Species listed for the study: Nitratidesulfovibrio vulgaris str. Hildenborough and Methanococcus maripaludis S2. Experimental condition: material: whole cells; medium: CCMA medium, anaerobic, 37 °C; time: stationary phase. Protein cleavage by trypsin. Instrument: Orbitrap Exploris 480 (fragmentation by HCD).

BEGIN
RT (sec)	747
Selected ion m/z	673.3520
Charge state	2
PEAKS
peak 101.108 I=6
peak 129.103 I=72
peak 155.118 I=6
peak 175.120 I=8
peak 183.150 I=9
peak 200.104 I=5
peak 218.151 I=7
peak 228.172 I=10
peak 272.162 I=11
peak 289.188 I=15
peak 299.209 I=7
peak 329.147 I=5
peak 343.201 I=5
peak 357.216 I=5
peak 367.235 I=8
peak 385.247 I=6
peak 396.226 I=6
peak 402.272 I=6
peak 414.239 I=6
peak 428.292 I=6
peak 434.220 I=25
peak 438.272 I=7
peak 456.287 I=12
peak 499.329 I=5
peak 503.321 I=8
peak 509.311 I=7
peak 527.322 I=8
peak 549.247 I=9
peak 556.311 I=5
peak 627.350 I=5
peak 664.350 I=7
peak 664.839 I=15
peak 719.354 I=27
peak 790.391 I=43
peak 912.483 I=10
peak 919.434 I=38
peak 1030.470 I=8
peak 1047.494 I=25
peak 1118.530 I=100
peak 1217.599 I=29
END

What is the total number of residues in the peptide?
Residue count: 12.

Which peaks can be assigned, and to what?
175.12 [y_1], 434.22 [y_3], 549.25 [y_4], 719.35 [y_6], 790.39 [y_7], 919.43 [y_8], 1047.49 [y_9], 1118.53 [y_10], 1217.60 [y_11], 228.17 [b_2], 299.21 [b_3], 556.31 [b_5], 627.35 [b_6], 912.48 [b_9], 1030.47 [y_9-NH3], 101.11 [a_1], 664.35 [precursor-H2O²⁺], 664.84 [precursor-NH3²⁺], 200.10 [int AQ], 329.15 [int AQE]

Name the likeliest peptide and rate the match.
KVAQEAGLDMQR
Posterior probability: 0.99

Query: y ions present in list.
y1, y3, y4, y6, y7, y8, y9, y10 and y11.